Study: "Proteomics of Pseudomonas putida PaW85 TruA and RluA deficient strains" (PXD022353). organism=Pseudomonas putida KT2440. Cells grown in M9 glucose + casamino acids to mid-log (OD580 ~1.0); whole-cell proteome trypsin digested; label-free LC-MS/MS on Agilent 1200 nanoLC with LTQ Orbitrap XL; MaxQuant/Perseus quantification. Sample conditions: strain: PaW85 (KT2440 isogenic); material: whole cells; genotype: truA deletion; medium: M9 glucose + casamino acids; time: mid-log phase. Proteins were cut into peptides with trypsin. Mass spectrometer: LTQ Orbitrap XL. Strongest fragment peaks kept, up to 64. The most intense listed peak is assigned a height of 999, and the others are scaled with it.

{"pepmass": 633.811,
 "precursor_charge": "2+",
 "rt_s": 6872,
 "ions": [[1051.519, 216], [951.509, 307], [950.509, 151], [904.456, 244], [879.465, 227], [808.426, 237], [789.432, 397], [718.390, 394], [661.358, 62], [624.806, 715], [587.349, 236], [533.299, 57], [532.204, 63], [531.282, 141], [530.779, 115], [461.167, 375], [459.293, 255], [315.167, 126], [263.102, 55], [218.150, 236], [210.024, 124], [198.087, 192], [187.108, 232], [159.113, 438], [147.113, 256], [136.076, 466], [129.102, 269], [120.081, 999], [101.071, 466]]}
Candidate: QSFDAMQGALAK [confident, 99%]
Mods: none | Calculated monoisotopic mass: 1265.6074 Da | Intensity explained: 67% | Bonds covered: 8 of 11 | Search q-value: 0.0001 | Stretches of unproven order: Q1-S2, G8-L10
Peaks accounted for:
101.071 a1
120.081 imm F
129.102 y1-H2O
147.113 y1
198.087 b2-H2O
218.150 y2
263.102 internal-FD
459.293 y5
461.167 b4-NH3
532.204 b5-NH3
587.349 y6
624.806 precursor-H2O++
718.390 y7
789.432 y8
904.456 y9
1051.519 y10
Probably mixed in: SVQAAFQSAVTR, charge 2, m/z 632.84; its peaks: b2 187.108, b3 315.167, y6 661.358, y7 808.426, y8 879.465, y9 950.509